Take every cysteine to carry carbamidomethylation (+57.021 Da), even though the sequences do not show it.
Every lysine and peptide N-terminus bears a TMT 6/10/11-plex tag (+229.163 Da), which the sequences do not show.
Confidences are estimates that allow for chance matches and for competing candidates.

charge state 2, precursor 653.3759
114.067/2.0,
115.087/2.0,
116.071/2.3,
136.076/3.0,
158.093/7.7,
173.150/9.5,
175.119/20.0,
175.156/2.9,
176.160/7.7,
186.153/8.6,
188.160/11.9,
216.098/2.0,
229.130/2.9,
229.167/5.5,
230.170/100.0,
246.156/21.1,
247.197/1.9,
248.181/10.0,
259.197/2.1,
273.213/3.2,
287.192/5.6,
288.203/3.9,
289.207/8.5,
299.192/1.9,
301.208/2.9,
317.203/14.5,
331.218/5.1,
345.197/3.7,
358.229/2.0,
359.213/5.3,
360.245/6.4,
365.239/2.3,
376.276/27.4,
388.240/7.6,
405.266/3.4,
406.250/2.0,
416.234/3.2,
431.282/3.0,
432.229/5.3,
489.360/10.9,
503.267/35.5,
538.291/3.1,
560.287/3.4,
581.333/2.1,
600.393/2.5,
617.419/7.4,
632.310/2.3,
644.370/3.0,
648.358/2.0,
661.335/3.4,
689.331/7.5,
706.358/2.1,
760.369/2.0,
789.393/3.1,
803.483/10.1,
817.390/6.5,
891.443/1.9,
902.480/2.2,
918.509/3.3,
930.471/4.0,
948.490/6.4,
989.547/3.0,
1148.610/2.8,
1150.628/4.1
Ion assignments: intact tag = 230.170, b_3 = 503.267, y_1 = 376.276, b_1 = 317.203, y_2 = 489.360, y_5 = 803.483, a_1 = 289.207, b_2 = 388.240, b_5 = 689.331, y_3 = 617.419, b_6 = 817.390, a_2 = 360.245, b_7 = 930.471, b_4 = 560.287, a_5 = 661.335, y_6 = 918.509, a_6 = 789.393, y_7 = 989.547, p-H2O^2+ = 644.370, y_3-NH3 = 600.393, a_7 = 902.480
Best hit: SADGEQLK [99%]
Elemental formula: C50[13C]8H98N12[15N]2O19
Monoisotopic mass: 1304.7342 Da
Explained intensity: 57%
Bonds covered: 7 of 7
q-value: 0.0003

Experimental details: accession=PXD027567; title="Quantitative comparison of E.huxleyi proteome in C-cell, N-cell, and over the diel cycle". The specimen is from Emiliania huxleyi. The digesting enzyme was trypsin. Acquisition: HCD on Q Exactive HF.